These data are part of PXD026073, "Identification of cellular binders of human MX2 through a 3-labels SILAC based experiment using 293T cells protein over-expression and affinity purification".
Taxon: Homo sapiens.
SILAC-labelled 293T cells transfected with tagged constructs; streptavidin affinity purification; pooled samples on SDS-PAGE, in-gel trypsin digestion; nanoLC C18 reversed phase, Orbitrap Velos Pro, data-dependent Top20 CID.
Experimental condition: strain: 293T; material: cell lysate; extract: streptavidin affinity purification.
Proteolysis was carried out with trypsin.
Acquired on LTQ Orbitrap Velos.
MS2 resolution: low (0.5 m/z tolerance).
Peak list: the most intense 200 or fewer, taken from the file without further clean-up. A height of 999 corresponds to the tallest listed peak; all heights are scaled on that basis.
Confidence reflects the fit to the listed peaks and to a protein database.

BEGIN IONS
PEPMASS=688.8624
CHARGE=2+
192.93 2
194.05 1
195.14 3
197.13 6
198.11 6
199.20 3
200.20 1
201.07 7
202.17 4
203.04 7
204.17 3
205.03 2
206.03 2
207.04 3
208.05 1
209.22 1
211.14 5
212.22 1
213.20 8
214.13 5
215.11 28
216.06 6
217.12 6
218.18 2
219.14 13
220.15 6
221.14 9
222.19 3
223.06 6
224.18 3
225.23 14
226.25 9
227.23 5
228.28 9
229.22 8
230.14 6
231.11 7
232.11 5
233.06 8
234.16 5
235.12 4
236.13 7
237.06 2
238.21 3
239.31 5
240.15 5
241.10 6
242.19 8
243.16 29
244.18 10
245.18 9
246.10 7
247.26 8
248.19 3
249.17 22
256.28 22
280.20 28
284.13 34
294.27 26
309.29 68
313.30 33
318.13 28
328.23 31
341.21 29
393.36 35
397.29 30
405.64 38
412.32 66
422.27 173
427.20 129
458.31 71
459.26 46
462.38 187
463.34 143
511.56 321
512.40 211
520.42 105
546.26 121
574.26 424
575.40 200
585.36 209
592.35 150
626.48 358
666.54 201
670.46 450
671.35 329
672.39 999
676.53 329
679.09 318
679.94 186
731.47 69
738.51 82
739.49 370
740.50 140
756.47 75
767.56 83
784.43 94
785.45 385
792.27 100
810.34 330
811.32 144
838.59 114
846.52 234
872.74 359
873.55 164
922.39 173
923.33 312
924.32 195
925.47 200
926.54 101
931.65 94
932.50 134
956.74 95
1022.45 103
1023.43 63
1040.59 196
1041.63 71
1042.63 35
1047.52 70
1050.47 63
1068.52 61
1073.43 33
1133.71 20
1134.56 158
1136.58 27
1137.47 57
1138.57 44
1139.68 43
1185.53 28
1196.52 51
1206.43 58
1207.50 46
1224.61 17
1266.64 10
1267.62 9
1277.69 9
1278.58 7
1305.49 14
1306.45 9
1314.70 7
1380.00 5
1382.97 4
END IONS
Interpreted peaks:
a2	215.11
b2	243.16
y2	309.29
y6++	393.36
y3	422.27
b4-H2O	427.20
b5-H2O	574.26
b5-H2O isotope	575.40
y4	585.36
b5	592.35
y5	672.39
y6	785.45
b7	792.27
y7	932.50
a9	1040.59
y8	1047.52
b9-H2O	1050.47
b9	1068.52
y9	1134.56
b10	1196.52
Hits:
1. ELSDFISYLQR(+6) (confidence 99%)
Elemental formula: C56[13C]6H95N15O20
Explained intensity: 31%
Bond coverage: 9 of 10
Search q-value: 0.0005
Protein match: Protein disulfide-isomerase A3 (PDIA3, P30101)
Organism: Homo sapiens
Neutral mass: 1375.710 Da